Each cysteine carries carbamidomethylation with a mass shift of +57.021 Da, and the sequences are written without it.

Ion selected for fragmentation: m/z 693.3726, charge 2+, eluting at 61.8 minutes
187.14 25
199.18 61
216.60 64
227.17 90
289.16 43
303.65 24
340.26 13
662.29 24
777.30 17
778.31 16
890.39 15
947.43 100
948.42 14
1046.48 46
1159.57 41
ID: LIIVGIDNSGDNR
P(correct): 99%
Close rivals: -
Mods: none
Chemical formula: C58H100N18O21
Calculated monoisotopic mass: 1384.7310 Da
Matched intensity: 76%
Backbone bonds with an ion: 7 of 12
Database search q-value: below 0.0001
Order taken from the database: N8-D11, N12-R13
Annotated peaks: 199.18 is a2 | 227.17 is b2 | 289.16 is y2 | 340.26 is b3 | 662.29 is y6 | 777.30 is y7 | 890.39 is y8 | 947.43 is y9 | 1046.48 is y10 | 1159.57 is y11

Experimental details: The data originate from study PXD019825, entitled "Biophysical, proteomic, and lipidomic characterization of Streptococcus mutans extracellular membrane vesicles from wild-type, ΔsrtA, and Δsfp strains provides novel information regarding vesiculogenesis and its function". The sample was taken from Streptococcus mutans serotype C. Sample details: material: cytoplasmic membrane; medium: Terleckyj defined medium; genotype: sfp deletion. The proteins were cleaved with trypsin. What were the spectra measured on? Q Exactive HF.